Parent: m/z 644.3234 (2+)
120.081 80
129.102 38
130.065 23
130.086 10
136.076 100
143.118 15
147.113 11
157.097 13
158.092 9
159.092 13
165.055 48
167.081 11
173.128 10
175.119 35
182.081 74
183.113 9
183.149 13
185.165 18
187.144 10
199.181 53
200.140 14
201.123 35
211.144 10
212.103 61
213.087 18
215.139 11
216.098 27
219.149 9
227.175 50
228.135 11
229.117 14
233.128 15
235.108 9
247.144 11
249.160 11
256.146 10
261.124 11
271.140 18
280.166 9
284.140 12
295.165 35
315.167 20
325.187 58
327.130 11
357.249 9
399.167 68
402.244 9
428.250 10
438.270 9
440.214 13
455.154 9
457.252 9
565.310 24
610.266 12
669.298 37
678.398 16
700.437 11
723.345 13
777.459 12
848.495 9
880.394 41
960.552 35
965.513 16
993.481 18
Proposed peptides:
* VGNPWDPNILY - confident, 99%
Modifications: none
Formula: C61H86N14O17
Monoisotopic mass: 1286.6295 Da
Precursor mass error: +2.1 ppm
Intensity explained: 38%
Backbone bonds with an ion: 6 of 10
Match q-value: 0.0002
From protein: Alpha-aminoadipic semialdehyde dehydrogenase (Aldh7a1, Q9DBF1)
Location: 359-369
Specificity: one end was not made by the enzyme
Order taken from the database: V1-G2, P4-D6, P7-N8
What each peak is: 182.081 [y1], 295.165 [y2], 157.097 [b2], 271.140 [b3], 669.298 [b6], 880.394 [b8], 993.481 [b9], 129.102 [a2], 325.187 [PNI internal], 327.130 [DPN internal], 399.167 [PWD internal], 438.270 [PNIL internal], 440.214 [DPNI internal], 723.345 [PWDPNI internal], 136.076 [imm Y], 159.092 [imm W]

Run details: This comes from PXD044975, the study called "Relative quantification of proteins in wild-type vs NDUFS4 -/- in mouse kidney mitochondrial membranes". The sample under study is from Mus musculus. The sample: material: kidney mitochondrial membranes; genotype: wild type; health: healthy; time: age 4-5 weeks. The protease used was trypsin. Run on Q Exactive HF, fragmented with HCD.